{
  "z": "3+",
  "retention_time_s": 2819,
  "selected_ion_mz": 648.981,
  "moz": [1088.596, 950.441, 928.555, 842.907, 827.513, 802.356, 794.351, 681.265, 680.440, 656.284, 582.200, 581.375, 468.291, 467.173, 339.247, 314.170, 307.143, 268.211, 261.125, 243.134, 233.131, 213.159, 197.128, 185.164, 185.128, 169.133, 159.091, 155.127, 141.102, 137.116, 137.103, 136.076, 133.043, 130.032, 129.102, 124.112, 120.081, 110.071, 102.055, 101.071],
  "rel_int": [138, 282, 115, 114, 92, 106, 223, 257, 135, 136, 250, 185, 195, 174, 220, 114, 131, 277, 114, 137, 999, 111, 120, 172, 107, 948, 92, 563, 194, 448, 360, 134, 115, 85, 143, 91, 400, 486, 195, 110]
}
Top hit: M[Oxidation]IEENSHC[Carbamidomethyl]TFVIEALK[Label:13C(6)15N(2)]
How sure: 0.99
Mods: oxidation on M1, carbamidomethylation on C8 and a heavy SILAC label on K16 | Chemical formula: C77[13C]6H133N19[15N]2O28S2 | Calculated mass: 1943.9212 Da | Matched intensity: 61% | Protein: DNA-directed RNA polymerase I subunit RPA49 (POLR1E, Q9GZS1) | Location: 246-261 | Organism: Homo sapiens | Precursor neutral mass: 1943.921 Da | Residues the ladder does not order: M1-I2, E3-H7
Fragment annotation: 102.055 imm(E) | 110.071 imm(H) | 120.081 imm(F) | 133.043 imm(C(cam)) | 137.116 y1-H2O | 155.127 y1 | 185.128 internal AL | 185.164 internal VI-CO | 197.128 b2-CH4SO | 213.159 internal VI | 233.131 a2 | 243.134 internal IE | 261.125 b2 | 268.211 y2 | 314.170 internal IEA | 339.247 y3 | 468.291 y4 | 581.375 y5 | 656.284 b6-CH4SO | 680.440 y6 | 827.513 y7 | 842.907 y14++ | 928.555 y8 | 1088.596 y9

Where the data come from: Sample from Homo sapiens. Conditions of this sample: strain: HEK293T; material: nuclear extract pull-down; extract: mononucleosome pull-down, in-gel digest; bait: H2AK119ub1 mononucleosome and unmodified H2A mononucleosome mixed. Peptides were produced with trypsin as the protease. Peptides were fragmented with HCD and the spectra were recorded on Q Exactive.